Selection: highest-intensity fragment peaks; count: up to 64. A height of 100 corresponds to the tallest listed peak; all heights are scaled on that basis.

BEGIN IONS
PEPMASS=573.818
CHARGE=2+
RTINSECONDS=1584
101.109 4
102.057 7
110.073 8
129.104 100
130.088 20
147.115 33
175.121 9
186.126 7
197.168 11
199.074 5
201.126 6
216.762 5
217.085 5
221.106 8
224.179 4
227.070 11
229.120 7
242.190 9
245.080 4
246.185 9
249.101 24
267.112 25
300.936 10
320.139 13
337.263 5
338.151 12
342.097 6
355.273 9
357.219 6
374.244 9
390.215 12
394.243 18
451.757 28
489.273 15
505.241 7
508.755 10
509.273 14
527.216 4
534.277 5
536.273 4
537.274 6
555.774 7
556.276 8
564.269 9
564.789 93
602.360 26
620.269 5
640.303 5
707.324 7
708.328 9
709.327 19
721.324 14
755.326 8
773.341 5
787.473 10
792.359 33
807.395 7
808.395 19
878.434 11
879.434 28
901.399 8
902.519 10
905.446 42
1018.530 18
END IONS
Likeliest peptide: KLIATDDGSAR - 99%
Elemental formula: C47H83N15O18
Calculated monoisotopic mass: 1145.6041 Da
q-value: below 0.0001
Species: Carnobacterium divergens
Neutral mass: 1145.621 Da
Residues whose order the peaks leave open: G8-A10
Ion assignments: 101.11 -> a1, 175.12 -> y1, 224.18 -> b2-H2O, 242.19 -> b2, 337.26 -> b3-H2O, 355.27 -> b3, 390.22 -> y4, 505.24 -> y5, 620.27 -> y6, 721.32 -> y7, 792.36 -> y8, 905.45 -> y9, 1018.53 -> y10

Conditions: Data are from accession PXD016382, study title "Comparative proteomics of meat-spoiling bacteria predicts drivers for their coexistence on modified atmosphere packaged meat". Sample conditions: material: bacterial cells; medium: meat simulation medium; time: exponential growth phase. Enzyme used for proteolysis: trypsin. Peptides were fragmented with HCD and the spectra were recorded on Q Exactive HF-X.